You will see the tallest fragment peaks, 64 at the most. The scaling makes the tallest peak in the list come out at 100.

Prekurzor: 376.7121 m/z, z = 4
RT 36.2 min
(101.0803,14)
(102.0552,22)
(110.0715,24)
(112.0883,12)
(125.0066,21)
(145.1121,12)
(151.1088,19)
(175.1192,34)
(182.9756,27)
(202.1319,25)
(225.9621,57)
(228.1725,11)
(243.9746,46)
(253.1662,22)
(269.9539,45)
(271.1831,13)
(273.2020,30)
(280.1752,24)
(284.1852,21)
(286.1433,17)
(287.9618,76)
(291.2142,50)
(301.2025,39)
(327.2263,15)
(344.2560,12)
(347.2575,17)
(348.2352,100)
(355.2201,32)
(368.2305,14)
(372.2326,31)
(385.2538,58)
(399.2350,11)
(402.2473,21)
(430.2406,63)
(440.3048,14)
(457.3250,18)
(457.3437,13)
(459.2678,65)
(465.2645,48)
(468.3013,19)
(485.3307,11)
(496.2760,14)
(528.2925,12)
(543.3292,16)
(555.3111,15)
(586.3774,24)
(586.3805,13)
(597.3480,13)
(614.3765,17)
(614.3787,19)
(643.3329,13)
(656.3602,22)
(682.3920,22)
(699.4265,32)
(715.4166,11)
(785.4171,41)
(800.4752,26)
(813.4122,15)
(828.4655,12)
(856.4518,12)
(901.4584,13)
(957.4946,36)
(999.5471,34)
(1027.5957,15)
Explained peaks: 291.2142 y1 | 348.2352 y2 | 202.1319 b1 | 301.2025 b2 | 430.2406 b3 | 543.3292 b4 | 699.4265 b5 | 828.4655 b6 | 957.4946 b7 | 459.2678 y3-NH3 | 682.3920 b5-NH3 | 273.2020 a2 | 402.2473 a3 | 800.4752 a6 | 399.2350 int. ELR | 102.0552 immonium E | 112.0883 immonium R-NH3
Call: (+144.10)-GVELREEAQGK(+144.10)
How sure: high, 99%
Modified residues: an iTRAQ 4-plex tag on the N-terminus and an iTRAQ 4-plex tag on K11
Elemental formula: C58[13C]6H110N18[15N]2O21
Bond coverage: 9 of 10
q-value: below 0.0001
From protein: ATP synthase subunit b (atpF, B5ER46)
Taxon: Acidithiobacillus ferrooxidans

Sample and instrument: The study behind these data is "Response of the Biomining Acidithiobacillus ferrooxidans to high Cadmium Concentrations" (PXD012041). The sample derives from Acidithiobacillus ferrooxidans ATCC 53993. The study asks how the biomining acidophile Acidithiobacillus ferrooxidans ATCC 53993 copes with high cadmium concentrations. Cells grown without cadmium, cells adapted to 100 mM CdSO4 and cells given a 60 min shock in 75 mM CdSO4 were compared by iTRAQ 4-plex quantitative proteomics. The three labelled samples were pooled into one mix, which was injected three times as technical replicates. Peptides were generated by digestion with trypsin. Instrument | TripleTOF 5600.